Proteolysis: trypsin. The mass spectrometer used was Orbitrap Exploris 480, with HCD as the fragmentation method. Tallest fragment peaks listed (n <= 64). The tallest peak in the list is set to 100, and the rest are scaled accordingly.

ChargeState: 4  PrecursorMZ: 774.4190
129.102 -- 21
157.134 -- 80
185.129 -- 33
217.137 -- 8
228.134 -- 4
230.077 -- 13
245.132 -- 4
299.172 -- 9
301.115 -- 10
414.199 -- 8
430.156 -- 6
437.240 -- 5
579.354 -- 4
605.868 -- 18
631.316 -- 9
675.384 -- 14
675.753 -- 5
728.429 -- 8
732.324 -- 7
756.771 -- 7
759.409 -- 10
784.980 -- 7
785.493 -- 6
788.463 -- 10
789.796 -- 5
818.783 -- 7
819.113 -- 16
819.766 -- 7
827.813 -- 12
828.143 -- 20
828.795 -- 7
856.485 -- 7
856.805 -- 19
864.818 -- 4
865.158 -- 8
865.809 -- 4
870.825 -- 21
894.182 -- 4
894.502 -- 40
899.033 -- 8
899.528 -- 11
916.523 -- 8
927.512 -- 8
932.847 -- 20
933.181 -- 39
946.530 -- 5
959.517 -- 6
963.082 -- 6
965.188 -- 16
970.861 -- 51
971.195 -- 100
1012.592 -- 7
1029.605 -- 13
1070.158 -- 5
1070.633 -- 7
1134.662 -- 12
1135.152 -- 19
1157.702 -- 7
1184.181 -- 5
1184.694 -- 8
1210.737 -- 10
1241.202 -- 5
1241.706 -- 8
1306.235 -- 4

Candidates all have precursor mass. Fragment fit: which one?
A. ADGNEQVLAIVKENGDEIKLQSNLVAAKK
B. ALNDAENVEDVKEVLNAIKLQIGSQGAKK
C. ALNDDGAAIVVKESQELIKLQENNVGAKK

B - ALNDAENVEDVKEVLNAIKLQIGSQGAKK.

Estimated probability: 90%
Annotated peaks: 675.384 y7, 788.463 y8, 916.523 y9, 1029.605 y10, 1157.702 y11, 579.354 y11^2+, 728.429 y14^2+, 784.980 y15^2+, 899.033 y17^2+, 963.082 y18^2+, 1134.662 y21^2+, 756.771 y21^3+, 1184.181 y22^2+, 789.796 y22^3+, 1241.202 y23^2+, 827.813 y23^3+, 870.825 y24^3+, 894.502 y25^3+, 932.847 y26^3+, 970.861 y27^3+, 185.129 b2, 299.172 b3, 414.199 b4, 129.102 y1-H2O, 1012.592 y10-NH3, 157.134 a2, 228.134 internal LN, 230.077 internal ND, 301.115 internal NDA, 430.156 internal NDAE, 828.143 y23^3+ iso1, 899.528 y17^2+ iso1, 933.181 y26^3+ iso1, 971.195 y27^3+ iso1, 1241.706 y23^2+ iso1